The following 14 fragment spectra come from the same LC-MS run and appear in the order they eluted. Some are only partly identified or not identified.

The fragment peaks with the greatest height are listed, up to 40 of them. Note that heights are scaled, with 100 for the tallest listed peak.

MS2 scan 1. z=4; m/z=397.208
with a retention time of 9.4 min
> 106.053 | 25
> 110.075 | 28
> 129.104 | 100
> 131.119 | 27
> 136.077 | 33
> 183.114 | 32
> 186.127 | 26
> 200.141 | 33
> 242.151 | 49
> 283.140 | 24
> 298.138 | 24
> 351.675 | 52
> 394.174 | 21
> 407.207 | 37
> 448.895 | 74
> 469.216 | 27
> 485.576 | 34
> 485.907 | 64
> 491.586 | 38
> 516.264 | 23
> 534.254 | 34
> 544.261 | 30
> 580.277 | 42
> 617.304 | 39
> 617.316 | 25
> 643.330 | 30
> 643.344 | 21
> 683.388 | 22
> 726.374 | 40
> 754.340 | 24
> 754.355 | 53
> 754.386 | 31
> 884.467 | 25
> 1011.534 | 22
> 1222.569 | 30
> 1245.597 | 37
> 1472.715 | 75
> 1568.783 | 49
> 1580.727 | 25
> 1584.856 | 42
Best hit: IQVYSRHPAENGKS (0.80); alternatively another sequence or form (0.20)
Ion assignments:
1472.715	y13
448.895	y12^3
351.675	y7^2
242.151	b2
491.586	y13^3
407.207	int YSR
1245.597	y11
534.254	y5
136.077	immonium Y
544.261	int YSRH
106.053	y1
884.467	b7
298.138	int PAE

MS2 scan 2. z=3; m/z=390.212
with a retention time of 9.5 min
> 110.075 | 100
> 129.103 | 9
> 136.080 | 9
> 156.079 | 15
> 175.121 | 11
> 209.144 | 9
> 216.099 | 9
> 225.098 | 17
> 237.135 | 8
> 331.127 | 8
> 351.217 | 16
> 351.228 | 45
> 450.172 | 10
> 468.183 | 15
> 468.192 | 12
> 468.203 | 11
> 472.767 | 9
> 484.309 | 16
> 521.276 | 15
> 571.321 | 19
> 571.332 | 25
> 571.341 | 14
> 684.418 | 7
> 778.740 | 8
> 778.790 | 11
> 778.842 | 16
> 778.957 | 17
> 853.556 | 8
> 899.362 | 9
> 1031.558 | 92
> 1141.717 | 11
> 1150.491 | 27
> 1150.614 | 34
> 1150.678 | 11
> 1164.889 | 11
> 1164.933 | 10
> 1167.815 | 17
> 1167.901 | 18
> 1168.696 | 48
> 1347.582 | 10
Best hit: HSQDLSGRLR (0.90)
Bond coverage: 4 of 9
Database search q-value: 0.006
Protein match: DNA dC->dU-editing enzyme APOBEC-3G (APOBEC3G, Q9HC16)
Position in protein: 367-376
Taxon: Homo sapiens
Order not fixed by the main ion series: Q3-D4, L5-L9
Ion assignments:
1031.558	y9
351.228	y6^2
571.332	y5-NH3
225.098	b2
468.183	b4
175.121	y1
450.172	b4-H2O
216.099	int SQ
472.767	y8^2
331.127	int SQD
684.418	y6-NH3

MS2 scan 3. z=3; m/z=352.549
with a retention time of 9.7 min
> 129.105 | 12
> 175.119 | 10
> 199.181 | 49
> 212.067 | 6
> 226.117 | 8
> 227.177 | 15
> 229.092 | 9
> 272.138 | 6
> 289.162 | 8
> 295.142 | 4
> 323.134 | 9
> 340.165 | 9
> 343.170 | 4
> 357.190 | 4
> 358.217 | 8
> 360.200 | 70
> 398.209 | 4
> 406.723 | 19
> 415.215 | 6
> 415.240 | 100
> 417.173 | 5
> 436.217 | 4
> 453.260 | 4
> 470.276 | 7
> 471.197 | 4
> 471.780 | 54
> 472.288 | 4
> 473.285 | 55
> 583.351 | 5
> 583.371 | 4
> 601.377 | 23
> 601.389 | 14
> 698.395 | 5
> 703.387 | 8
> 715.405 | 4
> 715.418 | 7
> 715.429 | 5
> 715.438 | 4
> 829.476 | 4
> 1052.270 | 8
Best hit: LINNKIANR (0.99)
Bond coverage: 8 of 8
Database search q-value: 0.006
Protein match: 26S proteasome non-ATPase regulatory subunit 7 (PSMD7, P51665)
Position in protein: 275-283
Taxon: Homo sapiens
Order not fixed by the main ion series: none
Ion assignments:
415.240	y7^2
360.200	y3
473.285	y4
471.780	y8^2
199.181	a2
601.377	y5
406.723	y7-NH3^2
227.177	b2
175.119	y1
229.092	int NN
358.217	y6^2
289.162	y2
715.418	y6
470.276	int INNK
272.138	y2-NH3
698.395	y6-NH3
583.351	b5
357.190	int NNK
472.288	y8^2 isotope
343.170	y3-NH3
829.476	y7

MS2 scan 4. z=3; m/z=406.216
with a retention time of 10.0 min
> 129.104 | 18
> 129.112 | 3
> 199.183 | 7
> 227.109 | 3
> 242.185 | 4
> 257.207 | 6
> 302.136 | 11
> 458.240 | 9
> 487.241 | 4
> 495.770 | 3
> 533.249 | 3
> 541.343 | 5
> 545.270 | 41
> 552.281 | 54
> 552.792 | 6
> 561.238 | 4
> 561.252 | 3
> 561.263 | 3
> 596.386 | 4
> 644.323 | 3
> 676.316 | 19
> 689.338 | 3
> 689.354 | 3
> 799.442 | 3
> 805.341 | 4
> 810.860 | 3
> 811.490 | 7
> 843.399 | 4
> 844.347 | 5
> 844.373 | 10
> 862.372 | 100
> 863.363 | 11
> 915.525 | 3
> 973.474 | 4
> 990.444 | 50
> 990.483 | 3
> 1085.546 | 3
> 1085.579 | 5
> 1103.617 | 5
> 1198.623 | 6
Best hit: IIKGEMSRPGE (0.99)
Bond coverage: 8 of 10
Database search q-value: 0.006
Protein match: Prosaposin (PSAP, P07602)
Position in protein: 120-130
Taxon: Homo sapiens
Order not fixed by the main ion series: P9-E11
Ion assignments:
862.372	y8
552.281	y10^2
545.270	y5
676.316	y6
302.136	y3
863.363	y8 isotope
844.373	y8-H2O
458.240	y4
199.183	a2
552.792	y10^2 isotope
541.343	b5
805.341	y7
973.474	y9-NH3
487.241	y9-NH3^2
242.185	int IK
1085.546	y10-H2O
990.483	y9
915.525	b8
129.112	immonium R

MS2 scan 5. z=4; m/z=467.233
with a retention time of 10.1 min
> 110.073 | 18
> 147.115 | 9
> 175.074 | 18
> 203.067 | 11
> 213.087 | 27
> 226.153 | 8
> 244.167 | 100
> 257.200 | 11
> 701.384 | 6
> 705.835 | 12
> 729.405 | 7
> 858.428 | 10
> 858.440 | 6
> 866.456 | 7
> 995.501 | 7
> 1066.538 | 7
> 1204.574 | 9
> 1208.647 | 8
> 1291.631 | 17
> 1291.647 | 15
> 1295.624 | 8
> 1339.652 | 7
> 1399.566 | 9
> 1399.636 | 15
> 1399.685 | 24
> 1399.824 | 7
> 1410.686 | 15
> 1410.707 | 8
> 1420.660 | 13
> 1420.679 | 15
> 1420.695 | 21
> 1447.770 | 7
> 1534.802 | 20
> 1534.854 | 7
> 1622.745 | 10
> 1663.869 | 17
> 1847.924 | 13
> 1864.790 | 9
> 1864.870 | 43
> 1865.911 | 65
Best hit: DSESPRSTSLHAAAPDPK (0.80); alternatively another sequence or form (0.20)
Ion assignments:
244.167	y2
1865.911	p
1534.802	y15
175.074	a2
110.073	immonium H
1663.869	y16
1410.686	b14
705.835	b14^2
203.067	b2
1622.745	b16
147.115	y1
226.153	y2-H2O
1339.652	b13
1447.770	y14

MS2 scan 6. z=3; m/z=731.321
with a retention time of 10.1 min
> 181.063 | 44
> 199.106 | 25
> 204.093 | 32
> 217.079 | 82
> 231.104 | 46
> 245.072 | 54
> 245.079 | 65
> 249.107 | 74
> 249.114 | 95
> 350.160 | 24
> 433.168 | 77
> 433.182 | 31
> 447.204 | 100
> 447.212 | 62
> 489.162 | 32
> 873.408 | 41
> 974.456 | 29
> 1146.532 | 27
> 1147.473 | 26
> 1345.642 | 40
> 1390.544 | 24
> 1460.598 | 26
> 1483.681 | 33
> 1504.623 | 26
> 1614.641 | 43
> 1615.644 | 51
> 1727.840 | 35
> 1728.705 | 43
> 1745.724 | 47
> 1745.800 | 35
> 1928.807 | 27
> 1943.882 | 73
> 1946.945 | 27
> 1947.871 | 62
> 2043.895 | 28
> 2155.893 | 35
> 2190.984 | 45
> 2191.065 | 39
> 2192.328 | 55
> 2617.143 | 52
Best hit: DESGTENREEKDNIQPTTE (0.90)
Bond coverage: 7 of 18
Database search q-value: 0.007
Protein match: Thyroid hormone receptor-associated protein 3 (THRAP3, Q9Y2W1)
Position in protein: 937-955
Taxon: Homo sapiens
Order not fixed by the main ion series: D1-E2, S3-E10, K11-D12, I14-Q15, T18-E19
Ion assignments:
217.079	a2
249.107	y2
1943.882	b17
245.079	b2
1947.871	y17
447.212	y4
1745.724	b15
231.104	y2-H2O
1728.705	b15-NH3
873.408	b15^2
974.456	y17^2
1147.473	b10
1504.623	b13
1390.544	b12
350.160	y3

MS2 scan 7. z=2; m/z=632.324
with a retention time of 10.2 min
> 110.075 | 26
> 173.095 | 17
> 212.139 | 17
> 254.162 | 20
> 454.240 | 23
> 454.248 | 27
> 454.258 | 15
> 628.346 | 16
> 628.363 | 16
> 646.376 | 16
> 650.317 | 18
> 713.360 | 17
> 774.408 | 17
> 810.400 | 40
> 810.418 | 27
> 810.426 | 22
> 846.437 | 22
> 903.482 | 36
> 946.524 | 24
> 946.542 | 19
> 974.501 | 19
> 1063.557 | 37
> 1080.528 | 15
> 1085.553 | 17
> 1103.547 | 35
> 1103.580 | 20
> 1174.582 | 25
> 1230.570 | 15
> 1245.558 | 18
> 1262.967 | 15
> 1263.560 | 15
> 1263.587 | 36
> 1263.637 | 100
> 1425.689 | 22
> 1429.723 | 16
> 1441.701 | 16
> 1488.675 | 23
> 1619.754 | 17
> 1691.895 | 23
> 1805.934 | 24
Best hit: AEPRPPPTQEAA (0.95)
Bond coverage: 6 of 11
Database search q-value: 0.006
Protein match: Phenylalanine--tRNA ligase alpha subunit (FARSA, Q9Y285)
Position in protein: 497-508
Taxon: Homo sapiens
Order not fixed by the main ion series: A1-E2, P3-R4, P5-T8
Ion assignments:
1263.637	p
810.400	y8
1063.557	y10
1103.547	b10
1174.582	b11
454.240	b4
846.437	b8
974.501	b9
650.317	int PPPTQE
1085.553	b10-H2O
173.095	a2

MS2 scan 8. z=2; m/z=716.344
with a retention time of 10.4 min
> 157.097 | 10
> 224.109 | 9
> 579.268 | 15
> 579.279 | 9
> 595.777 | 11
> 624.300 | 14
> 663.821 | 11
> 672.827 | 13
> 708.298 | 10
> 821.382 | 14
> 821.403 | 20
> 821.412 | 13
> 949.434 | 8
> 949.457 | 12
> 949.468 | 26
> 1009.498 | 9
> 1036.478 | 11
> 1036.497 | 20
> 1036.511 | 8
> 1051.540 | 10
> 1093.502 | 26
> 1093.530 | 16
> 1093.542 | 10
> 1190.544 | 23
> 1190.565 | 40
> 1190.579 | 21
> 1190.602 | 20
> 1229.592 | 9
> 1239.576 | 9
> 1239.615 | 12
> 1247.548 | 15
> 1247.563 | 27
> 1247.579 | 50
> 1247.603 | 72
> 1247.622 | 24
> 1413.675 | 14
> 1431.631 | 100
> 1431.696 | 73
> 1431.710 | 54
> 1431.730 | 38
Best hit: SPGPGSQIERTESS (0.99)
Bond coverage: 12 of 13
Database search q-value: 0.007
Protein match: Disintegrin and metalloproteinase domain-containing protein 19 (ADAM19, Q9H013)
Position in protein: 818-831
Taxon: Homo sapiens
Order not fixed by the main ion series: T11-E12
Ion assignments:
1247.579	y12
1190.565	y11
1093.502	y10
1036.497	y9
821.403	y7
1093.530	b11-NH3
579.268	y5
624.300	y12^2
672.827	y13^2
949.457	y8
1239.615	b12
663.821	b13^2
595.777	y11^2
157.097	a2
708.298	y6
1009.498	b10
1229.592	y12-H2O
224.109	b3-H2O

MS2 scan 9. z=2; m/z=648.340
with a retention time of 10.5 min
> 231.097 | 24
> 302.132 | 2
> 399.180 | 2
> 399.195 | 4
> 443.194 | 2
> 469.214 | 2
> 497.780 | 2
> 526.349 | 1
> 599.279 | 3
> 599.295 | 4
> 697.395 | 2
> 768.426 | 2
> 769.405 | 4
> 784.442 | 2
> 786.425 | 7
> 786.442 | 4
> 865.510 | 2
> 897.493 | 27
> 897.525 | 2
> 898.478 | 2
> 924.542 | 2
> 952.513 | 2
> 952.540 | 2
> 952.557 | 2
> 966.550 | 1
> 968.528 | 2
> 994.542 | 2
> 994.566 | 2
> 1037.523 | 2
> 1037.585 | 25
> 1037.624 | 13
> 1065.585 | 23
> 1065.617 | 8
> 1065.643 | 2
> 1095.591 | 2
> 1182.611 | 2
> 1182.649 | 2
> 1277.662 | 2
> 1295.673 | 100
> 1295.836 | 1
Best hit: [+42.0106]-ASGNARIGKPAPD (0.99)
Bond coverage: 9 of 12
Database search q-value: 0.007
Protein match: Peroxiredoxin-2 (PRDX2, P32119)
Position in protein: 2-14
Taxon: Homo sapiens
Order not fixed by the main ion series: G3-N4, I7-G8, P12-D13
Ion assignments:
1295.673	p
897.493	b9
1037.585	a11
231.097	y2
1065.585	b11
769.405	b8
599.295	b6
443.194	b5
994.542	b10
302.132	y3
924.542	y9
1095.591	y11
399.180	y4
697.395	y7
1182.611	y12
497.780	b10^2
966.550	a10

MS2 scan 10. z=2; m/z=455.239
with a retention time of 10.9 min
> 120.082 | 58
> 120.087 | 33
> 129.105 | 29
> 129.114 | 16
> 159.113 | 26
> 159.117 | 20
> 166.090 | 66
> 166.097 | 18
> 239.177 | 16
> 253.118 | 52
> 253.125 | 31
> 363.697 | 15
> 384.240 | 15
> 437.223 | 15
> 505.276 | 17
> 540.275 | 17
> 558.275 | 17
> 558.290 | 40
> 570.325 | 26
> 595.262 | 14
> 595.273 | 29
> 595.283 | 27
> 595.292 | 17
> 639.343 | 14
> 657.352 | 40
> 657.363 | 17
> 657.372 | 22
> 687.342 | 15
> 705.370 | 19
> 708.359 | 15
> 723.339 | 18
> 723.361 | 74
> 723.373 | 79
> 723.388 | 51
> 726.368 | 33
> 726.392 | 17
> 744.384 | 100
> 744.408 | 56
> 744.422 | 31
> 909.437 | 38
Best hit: SVKPASSSF (0.95)
Bond coverage: 5 of 8
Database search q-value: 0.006
Protein match: Ribosomal biogenesis protein LAS1L (LAS1L, Q9Y4W2)
Position in protein: 538-546
Taxon: Homo sapiens
Order not fixed by the main ion series: S1-V2, P4-S6
Ion assignments:
744.384	b8
723.373	y7
166.090	y1
120.082	immonium F
253.118	y2
657.352	b7
726.368	b8-H2O
595.273	y6
570.325	b6
159.113	a2
705.370	y7-H2O
363.697	b8-H2O^2
639.343	b7-H2O

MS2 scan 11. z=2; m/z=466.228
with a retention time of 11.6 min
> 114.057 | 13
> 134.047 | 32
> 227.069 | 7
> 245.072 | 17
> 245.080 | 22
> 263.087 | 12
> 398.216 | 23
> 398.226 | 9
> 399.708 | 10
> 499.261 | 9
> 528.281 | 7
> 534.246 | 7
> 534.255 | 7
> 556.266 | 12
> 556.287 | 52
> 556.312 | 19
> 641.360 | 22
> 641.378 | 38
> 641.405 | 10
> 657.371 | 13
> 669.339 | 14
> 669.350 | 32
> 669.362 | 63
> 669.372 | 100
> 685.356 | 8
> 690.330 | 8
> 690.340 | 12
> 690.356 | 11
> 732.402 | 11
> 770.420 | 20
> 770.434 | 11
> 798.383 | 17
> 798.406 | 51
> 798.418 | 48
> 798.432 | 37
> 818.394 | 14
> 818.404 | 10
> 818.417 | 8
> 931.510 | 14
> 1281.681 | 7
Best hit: [+42.0106]-AQRTGLED (0.98)
Bond coverage: 7 of 7
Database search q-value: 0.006
Protein match: Myosin-10 (MYH10, P35580)
Position in protein: 2-9
Taxon: Homo sapiens
Order not fixed by the main ion series: none
Ion assignments:
669.372	b6
556.287	b5
798.406	b7
641.378	a6
134.047	y1
398.216	b3
245.080	y2-H2O
770.420	a7
114.057	b1
690.340	y6
263.087	y2
818.404	y7
399.708	b7^2
499.261	b4
534.246	y5

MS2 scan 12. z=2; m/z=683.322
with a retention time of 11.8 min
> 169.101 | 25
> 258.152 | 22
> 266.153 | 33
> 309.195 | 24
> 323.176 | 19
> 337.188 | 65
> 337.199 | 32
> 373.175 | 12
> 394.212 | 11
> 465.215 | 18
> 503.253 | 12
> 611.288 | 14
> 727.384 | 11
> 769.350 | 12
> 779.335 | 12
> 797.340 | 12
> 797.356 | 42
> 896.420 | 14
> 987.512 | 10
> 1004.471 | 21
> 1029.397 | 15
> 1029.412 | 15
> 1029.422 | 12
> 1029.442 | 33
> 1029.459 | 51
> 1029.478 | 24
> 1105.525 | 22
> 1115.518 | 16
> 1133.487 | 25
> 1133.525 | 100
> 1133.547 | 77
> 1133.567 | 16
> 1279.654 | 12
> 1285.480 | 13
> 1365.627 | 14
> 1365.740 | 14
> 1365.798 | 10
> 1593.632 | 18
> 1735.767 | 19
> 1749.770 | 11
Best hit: APPAPGPASGGSGEVD (0.90)
Bond coverage: 5 of 15
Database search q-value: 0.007
Protein match: Coatomer subunit epsilon (COPE, O14579)
Position in protein: 2-17
Taxon: Homo sapiens
Order not fixed by the main ion series: A1-P2, P5-G13, V15-D16
Ion assignments:
1133.525	b14
337.188	b4
1029.442	y12
266.153	b3
169.101	b2
309.195	a4
1105.525	a14
1004.471	b13
323.176	int PAPG
1115.518	b14-H2O
1365.627	p
373.175	int SGEV

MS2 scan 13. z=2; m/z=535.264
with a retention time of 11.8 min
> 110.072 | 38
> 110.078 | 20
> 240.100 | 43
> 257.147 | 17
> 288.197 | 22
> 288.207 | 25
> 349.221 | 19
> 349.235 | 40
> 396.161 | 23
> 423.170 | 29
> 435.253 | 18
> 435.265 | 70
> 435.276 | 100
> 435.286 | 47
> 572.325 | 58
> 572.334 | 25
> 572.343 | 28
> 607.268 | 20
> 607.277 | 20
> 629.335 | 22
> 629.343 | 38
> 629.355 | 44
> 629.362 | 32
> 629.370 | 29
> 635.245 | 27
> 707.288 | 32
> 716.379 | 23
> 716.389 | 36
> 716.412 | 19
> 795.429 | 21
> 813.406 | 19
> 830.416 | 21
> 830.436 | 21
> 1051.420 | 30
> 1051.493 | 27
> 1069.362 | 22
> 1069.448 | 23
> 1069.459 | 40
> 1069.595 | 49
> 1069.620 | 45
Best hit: [-17.0265]-QQNSGHFLR (0.98)
Bond coverage: 6 of 8
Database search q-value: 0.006
Protein match: Interferon regulatory factor 4 (IRF4, Q15306)
Position in protein: 418-426
Taxon: Homo sapiens
Order not fixed by the main ion series: Q1-Q2, L8-R9
Ion assignments:
435.276	y3
629.355	y5
240.100	b2
110.072	immonium H
423.170	b4-H2O
635.245	b6
288.207	y2
572.334	y4
396.161	int NSGH
716.379	y6
830.436	y7
607.268	a6
813.406	y7-NH3

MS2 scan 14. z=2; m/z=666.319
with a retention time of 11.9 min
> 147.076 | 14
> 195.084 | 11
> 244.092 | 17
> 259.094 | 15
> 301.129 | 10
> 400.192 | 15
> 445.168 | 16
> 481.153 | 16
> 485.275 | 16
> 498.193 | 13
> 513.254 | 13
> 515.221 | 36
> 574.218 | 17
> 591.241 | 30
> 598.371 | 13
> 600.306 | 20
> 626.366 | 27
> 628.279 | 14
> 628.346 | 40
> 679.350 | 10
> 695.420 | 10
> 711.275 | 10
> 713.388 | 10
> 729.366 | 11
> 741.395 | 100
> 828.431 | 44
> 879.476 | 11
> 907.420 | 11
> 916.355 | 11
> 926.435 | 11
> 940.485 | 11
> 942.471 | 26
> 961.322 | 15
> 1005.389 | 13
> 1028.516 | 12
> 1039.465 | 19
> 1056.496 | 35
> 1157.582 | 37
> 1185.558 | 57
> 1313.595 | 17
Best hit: DQRDLISNNEQ (0.98)
Bond coverage: 8 of 10
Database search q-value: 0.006
Protein match: HLA class II histocompatibility antigen gamma chain (CD74, P04233)
Position in protein: 19-29
Taxon: Homo sapiens
Order not fixed by the main ion series: D1-Q2
Ion assignments:
741.395	b6
1185.558	b10
828.431	b7
515.221	b4
1056.496	b9
591.241	y5
942.471	b8
600.306	y10-NH3^2
1039.465	b9-NH3
244.092	b2
574.218	y5-NH3
445.168	int SNNE
400.192	b3
259.094	y2-NH3
147.076	y1
498.193	b4-NH3
1028.516	a9
713.388	a6

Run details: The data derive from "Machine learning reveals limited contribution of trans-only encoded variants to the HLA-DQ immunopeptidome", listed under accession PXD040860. Species sampled: Homo sapiens. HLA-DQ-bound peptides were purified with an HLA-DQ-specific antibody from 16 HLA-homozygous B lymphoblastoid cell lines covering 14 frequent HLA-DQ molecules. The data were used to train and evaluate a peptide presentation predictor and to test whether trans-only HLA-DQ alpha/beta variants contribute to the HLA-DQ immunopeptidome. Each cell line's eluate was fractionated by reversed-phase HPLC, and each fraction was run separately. No protease was added before measurement. For these measurements the instrument was TripleTOF 5600.